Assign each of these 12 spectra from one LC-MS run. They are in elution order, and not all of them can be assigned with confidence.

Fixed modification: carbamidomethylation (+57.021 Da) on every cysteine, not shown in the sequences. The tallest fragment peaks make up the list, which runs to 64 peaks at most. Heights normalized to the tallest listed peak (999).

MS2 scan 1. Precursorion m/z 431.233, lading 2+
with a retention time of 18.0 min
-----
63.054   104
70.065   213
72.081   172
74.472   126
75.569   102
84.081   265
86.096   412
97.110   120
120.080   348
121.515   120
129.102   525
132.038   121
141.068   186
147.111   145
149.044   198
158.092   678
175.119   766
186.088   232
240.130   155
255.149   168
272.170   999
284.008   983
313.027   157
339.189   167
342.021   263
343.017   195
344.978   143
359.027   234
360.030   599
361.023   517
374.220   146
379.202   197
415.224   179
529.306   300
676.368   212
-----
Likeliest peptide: NAFKEPR
Assignment confidence: 90%
Modified residues: none | Matched intensity: 40% | Taxon: Streptococcus pneumoniae
Marked peaks:
70.065	imm(P)
84.081	imm(K-NH3)
120.080	imm(F)
158.092	a2
175.119	y1
186.088	b2
255.149	y2-NH3
272.170	y2
529.306	y4
676.368	y5

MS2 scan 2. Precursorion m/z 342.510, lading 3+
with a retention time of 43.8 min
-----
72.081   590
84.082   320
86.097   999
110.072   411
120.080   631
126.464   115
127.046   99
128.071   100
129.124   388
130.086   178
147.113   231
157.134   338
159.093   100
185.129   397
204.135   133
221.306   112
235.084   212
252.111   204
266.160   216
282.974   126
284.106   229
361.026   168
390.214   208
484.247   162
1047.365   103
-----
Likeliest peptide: VNHLGDWGK
Assignment confidence: 90%
Modified residues: none | Matched intensity: 50% | Taxon: Streptococcus pneumoniae
Marked peaks:
72.081	imm(V)
84.082	imm(K-NH3)
86.097	imm(L/I)
110.072	imm(H)
130.086	y1-NH3
147.113	y1
159.093	imm(W)
204.135	y2
252.111	internal NH
390.214	y3

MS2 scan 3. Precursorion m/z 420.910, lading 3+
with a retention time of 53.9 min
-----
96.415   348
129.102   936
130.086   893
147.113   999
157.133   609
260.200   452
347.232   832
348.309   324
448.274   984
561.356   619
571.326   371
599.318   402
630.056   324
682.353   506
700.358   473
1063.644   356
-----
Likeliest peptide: ALREETLTSLK
Assignment confidence: 99%
Modified residues: none | Matched intensity: 82% | Taxon: Streptococcus pneumoniae
Marked peaks:
129.102	y1-H2O
130.086	y1-NH3
147.113	y1
157.133	a2
260.200	y2
347.232	y3
448.274	y4
561.356	y5
599.318	b5
682.353	b6-H2O
700.358	b6

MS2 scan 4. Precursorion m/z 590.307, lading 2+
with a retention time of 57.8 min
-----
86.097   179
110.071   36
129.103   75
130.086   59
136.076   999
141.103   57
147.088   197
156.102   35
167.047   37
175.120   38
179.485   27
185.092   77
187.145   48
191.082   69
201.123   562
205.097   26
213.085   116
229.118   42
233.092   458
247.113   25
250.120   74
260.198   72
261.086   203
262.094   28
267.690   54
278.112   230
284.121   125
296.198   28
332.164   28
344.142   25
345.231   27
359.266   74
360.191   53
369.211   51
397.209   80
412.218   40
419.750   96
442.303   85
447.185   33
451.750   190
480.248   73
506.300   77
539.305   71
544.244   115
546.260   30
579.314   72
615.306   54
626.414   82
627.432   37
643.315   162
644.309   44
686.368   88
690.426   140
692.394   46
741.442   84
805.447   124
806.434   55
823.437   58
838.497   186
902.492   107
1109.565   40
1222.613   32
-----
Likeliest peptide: YNPDAIM[+15.9949]VIK
Assignment confidence: 99%
Modified residues: oxidation on M7 | Matched intensity: 51% | Taxon: Streptococcus pneumoniae
Marked peaks:
86.097	imm(L/I)
129.103	y1-H2O
130.086	y1-NH3
136.076	imm(Y)
250.120	a2
260.198	y2
261.086	b2-NH3
278.112	b2
332.164	internal AIM[+15.9949]
359.266	y3
360.191	internal IM[+15.9949]V
397.209	internal PDAI
442.303	y4-CH4SO
451.750	y8^2
506.300	y4
544.244	internal PDAIM[+15.9949]
643.315	internal PDAIM[+15.9949]V
690.426	y6
805.447	y7
838.497	y8-CH4SO
902.492	y8
Further peaks fit a co-eluting peptide: DIDTTISAQHFGHAVR (3+), giving y1 175.120, b2 229.118, b3 344.142, y5 539.305, y6 686.368, y10 1109.565

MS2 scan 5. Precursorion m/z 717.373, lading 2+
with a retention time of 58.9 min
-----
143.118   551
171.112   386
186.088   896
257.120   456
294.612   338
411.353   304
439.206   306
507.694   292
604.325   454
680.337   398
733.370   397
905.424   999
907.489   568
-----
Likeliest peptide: ANAQAAGVAGDITFK
Assignment confidence: 60%
Also possible: other, probability 40%
Marked peaks:
186.088	b2
257.120	b3
907.489	y9

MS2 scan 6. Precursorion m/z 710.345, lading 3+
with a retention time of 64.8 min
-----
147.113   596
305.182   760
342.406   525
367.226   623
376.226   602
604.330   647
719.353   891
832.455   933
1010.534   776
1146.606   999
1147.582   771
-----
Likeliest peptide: KFGEDGYWGEKLDVEASAK
Assignment confidence: 90%
Modified residues: none | Matched intensity: 67% | Taxon: Streptococcus pneumoniae
Marked peaks:
147.113	y1
305.182	y3
376.226	y4
604.330	y6
719.353	y7
832.455	y8
1146.606	y11

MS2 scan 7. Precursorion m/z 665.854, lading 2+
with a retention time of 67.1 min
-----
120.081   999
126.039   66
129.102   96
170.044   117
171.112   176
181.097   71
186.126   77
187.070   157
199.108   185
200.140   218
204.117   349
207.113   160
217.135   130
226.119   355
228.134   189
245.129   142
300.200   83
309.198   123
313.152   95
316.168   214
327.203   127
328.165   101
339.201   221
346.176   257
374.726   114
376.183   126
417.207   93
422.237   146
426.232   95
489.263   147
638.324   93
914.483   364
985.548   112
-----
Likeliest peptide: TPFAPSQLLGDGK
Assignment confidence: 90%
Modified residues: none | Matched intensity: 57% | Taxon: Streptococcus pneumoniae
Marked peaks:
120.081	imm(F)
129.102	y1-H2O
171.112	a2
181.097	b2-H2O
199.108	b2
217.135	internal PF-CO
245.129	internal PF
313.152	internal PSQ
316.168	internal PFA
328.165	b3-H2O
346.176	b3
376.183	y4
417.207	b4
426.232	internal PSQL
489.263	y5
914.483	y9
985.548	y10

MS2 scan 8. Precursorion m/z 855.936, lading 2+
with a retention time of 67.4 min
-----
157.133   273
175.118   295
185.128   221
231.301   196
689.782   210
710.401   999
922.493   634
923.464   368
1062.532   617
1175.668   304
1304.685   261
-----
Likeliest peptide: ALGTELGM[+15.9949]PDHIVWR
Assignment confidence: 90%
Modified residues: oxidation on M8 | Matched intensity: 55% | Taxon: Streptococcus pneumoniae
Marked peaks:
157.133	a2
175.118	y1
185.128	b2
710.401	y5
922.493	y7

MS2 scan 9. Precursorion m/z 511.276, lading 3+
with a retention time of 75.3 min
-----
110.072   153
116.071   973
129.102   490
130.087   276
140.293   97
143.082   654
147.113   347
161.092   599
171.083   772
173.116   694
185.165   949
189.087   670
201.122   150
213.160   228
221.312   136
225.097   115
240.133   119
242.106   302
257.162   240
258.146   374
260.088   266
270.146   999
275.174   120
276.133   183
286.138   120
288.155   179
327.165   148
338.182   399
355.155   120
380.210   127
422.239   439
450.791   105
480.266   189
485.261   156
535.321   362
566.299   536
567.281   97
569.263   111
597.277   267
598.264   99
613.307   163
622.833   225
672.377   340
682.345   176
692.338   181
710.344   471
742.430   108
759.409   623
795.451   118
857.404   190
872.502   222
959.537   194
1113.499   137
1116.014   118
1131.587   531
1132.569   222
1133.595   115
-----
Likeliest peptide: STVIGDSLSHIFQK
Assignment confidence: 99%
Modified residues: none | Matched intensity: 61% | Taxon: Streptococcus pneumoniae
Marked peaks:
110.072	imm(H)
129.102	y1-H2O
130.087	y1-NH3
147.113	y1
161.092	a2
185.165	internal VI-CO
189.087	b2
201.122	internal TV
213.160	internal VI
225.097	internal SH
257.162	y2-H2O
258.146	y2-NH3
260.088	internal GDS
270.146	b3-H2O
275.174	y2
276.133	internal FQ
286.138	internal IGD
288.155	b3
338.182	internal LSH
380.210	y6^2
422.239	y3
480.266	y8^2
535.321	y4
566.299	y10^2
622.833	y11^2
672.377	y5
759.409	y6
872.502	y7
959.537	y8
1131.587	y10

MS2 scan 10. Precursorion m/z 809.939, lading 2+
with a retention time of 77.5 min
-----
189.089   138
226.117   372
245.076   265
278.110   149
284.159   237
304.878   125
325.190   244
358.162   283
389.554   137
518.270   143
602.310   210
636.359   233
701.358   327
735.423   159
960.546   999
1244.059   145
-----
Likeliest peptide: TSLDELPQVYNVLK
Assignment confidence: 60%
Also possible: other, probability 40%
Marked peaks:
189.089	b2
284.159	b3-H2O
325.190	internal PQV
358.162	internal LDE
701.358	internal PQVYNV
960.546	y8

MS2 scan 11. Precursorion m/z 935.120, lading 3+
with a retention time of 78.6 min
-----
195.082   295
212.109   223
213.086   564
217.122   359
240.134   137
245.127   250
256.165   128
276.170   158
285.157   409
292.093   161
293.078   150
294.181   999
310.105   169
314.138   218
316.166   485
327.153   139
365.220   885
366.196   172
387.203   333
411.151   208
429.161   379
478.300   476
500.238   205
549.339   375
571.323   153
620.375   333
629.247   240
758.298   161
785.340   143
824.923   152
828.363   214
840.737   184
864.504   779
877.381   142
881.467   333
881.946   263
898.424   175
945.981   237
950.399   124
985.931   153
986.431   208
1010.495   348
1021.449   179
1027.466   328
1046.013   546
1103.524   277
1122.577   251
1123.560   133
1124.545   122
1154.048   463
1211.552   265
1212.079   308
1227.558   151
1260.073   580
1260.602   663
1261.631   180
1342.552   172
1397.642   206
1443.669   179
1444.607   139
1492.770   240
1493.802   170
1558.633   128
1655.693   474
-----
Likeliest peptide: GINPDTDAEEIRPASDEEPFAALAFK
Assignment confidence: 99%
Modified residues: none | Matched intensity: 48% | Taxon: Streptococcus pneumoniae
Marked peaks:
256.165	internal AAL
276.170	y2-H2O
285.157	b3
294.181	y2
316.166	internal PFA
365.220	y3
387.203	internal PFAA
429.161	internal PDTD
478.300	y4
549.339	y5
571.323	internal PFAALA
620.375	y6
824.923	y15^2
864.504	y8
881.467	y16^2
945.981	y17^2
1010.495	y18^2
1046.013	y19^2
1103.524	y20^2
1122.577	y10
1154.048	y21^2
1211.552	y22^2

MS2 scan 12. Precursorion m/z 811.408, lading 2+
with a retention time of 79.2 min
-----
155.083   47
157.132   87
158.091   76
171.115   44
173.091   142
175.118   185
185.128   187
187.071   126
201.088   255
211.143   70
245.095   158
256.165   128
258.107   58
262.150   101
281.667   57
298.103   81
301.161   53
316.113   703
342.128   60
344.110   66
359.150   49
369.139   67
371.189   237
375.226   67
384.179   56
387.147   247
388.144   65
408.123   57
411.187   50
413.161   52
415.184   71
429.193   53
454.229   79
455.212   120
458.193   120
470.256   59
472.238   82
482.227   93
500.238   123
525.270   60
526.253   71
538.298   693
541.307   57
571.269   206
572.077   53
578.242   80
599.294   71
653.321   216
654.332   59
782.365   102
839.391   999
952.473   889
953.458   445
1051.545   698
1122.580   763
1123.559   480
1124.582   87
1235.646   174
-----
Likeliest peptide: AEDALAVLGEDYLSR
Assignment confidence: 99%
Modified residues: none | Matched intensity: 73% | Taxon: Streptococcus pneumoniae
Marked peaks:
157.132	internal AL-CO
158.091	y1-NH3
173.091	a2
175.118	y1
185.128	internal AL
187.071	internal DA
201.088	b2
256.165	internal ALA
262.150	y2
298.103	b3-H2O
316.113	b3
369.139	b4-H2O
371.189	internal DALA
387.147	b4
411.187	y7-H2O^2
415.184	internal LGED
472.238	a5
482.227	b5-H2O
500.238	b5
538.298	y4
571.269	b6
653.321	y5
782.365	y6
839.391	y7
952.473	y8
1051.545	y9
1122.580	y10
1235.646	y11

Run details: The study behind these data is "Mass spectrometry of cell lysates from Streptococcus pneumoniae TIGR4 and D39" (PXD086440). Species listed for the study: Streptococcus pneumoniae TIGR4 and Streptococcus pneumoniae D39. Sample details: strain: D39; genotype: wild type; material: cell lysate; extract: size-exclusion fractions 4-5, >10 kDa, SDS-PAGE band. Digestion was done with trypsin. For these measurements the instrument was Q Exactive HF.